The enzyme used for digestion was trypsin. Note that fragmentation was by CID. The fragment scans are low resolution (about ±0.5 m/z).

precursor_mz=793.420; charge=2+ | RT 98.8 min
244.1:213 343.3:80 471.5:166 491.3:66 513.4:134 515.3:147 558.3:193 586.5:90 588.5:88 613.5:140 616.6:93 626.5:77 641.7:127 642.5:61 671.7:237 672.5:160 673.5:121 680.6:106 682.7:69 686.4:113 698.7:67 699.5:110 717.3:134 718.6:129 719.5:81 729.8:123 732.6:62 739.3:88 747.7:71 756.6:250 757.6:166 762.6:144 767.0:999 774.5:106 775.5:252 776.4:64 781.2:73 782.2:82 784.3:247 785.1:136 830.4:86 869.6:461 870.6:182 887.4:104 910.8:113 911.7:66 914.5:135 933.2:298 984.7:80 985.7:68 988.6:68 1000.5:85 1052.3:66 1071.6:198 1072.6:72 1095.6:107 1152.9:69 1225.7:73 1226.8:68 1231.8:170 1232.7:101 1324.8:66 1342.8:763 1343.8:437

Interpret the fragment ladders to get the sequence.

Precursor at m/z 793.420 and 2+, hence neutral mass 1584.825 Da.

Here is the y series, read from the C-terminus and starting from water plus a proton (19.018):
y(n) 343.3: +324.3 = a gap, not read here
y(n) 471.5: +128.2 = K/Q
y(n) 586.5: +115.0 = D
y(n) 699.5: +113.0 = L/I
y(n) 756.6: +57.1 = G
y(n) 869.6: +113.0 = L/I
y(n) 984.7: +115.1 = D
y(n) 1071.6: +86.9 = S
y(n) 1231.8: +160.2 = C(+57.02)
MH+ exceeds the last y ion by 354.0, corresponding to a gap, not read here

Start at 1.007 (a proton) and follow the b series from the N-terminus:
b(n) 515.3: +514.3 = a gap, not read here
b(n) 717.3: +202.0 = a gap, perhaps A + M, or D + S, or T + T
b(n) 830.4: +113.1 = L/I
b(n) 887.4: +57.0 = G
b(n) 1000.5: +113.1 = L/I
b(n) 1342.8: +342.3 = a gap, perhaps R + W
Interval from the last b ion to the full peptide (MH+ less H2O): 225.0 = a gap, perhaps K/Q + P

b 1342.8 plus y 343.3 differs from the neutral mass plus two protons by 99.3 = V

The steps fix [gap 354.0]C[Carbamidomethyl]SDLGLD(K/Q)V[gap 225.0], where a mass stands for residues that they leave open. Any L could be I.

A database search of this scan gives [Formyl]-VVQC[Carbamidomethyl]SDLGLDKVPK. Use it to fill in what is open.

Gap 354.0 -> [Formyl]-VVQ (354.190)
Gap 225.0 -> PK (225.148)
Calculated mass 1584.818 Da; observed 1584.825 Da.

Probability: 90%
Fragment annotation: b12 at 1342.8; y8 at 869.6; b12 13C at 1343.8; y7 at 756.6; prec-H2O++ at 784.3; y10 at 1071.6; y8 13C at 870.6; y11 at 1231.8; y4 at 471.5; b4 at 515.3; b6 at 717.3; y6 at 699.5; y12++ at 680.6; b8 at 887.4; y11 13C at 1232.7; y11++ at 616.6; y5 at 586.5; b7 at 830.4; b9 at 1000.5; y3 at 343.3; y9 at 984.7; b11-H2O at 1225.7; y10 13C at 1072.6; b11-H2O 13C at 1226.8; b12-H2O at 1324.8